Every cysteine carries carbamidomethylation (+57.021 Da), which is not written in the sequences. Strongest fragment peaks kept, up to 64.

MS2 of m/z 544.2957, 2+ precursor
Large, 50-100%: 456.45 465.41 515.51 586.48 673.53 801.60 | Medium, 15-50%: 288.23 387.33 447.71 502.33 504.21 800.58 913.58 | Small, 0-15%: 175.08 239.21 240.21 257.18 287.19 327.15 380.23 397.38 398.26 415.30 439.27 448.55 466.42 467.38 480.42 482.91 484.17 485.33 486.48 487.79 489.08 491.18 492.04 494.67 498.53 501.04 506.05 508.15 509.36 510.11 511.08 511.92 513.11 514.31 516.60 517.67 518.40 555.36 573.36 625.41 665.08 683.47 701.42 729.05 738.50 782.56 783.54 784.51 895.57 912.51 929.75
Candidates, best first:
1) SAQQSAQVIR (near certain)
Theoretical neutral mass: 1086.5782 Da
Mass error: -1.2 ppm
Cleavages seen: 8 of 9
Residues whose order the peaks leave open: S1-A2
Assigned peaks:
* 175.08 = y1
* 288.23 = y2
* 387.33 = y3
* 515.51 = y4
* 586.48 = y5
* 673.53 = y6
* 801.60 = y7
* 929.75 = y8
* 465.41 = y8²⁺
* 287.19 = b3
* 415.30 = b4
* 502.33 = b5
* 573.36 = b6
* 701.42 = b7
* 800.58 = b8
* 913.58 = b9
* 456.45 = y8-H2O²⁺
* 397.38 = b4-H2O
* 398.26 = b4-NH3
* 485.33 = b5-NH3
* 555.36 = b6-H2O
* 683.47 = b7-H2O
* 782.56 = b8-H2O
* 895.57 = b9-H2O
* 783.54 = y7-H2O or b8-NH3
* 516.60 = y4 isotope

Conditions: The proteins were cleaved with trypsin. The fragment scans are low resolution (about ±0.5 m/z).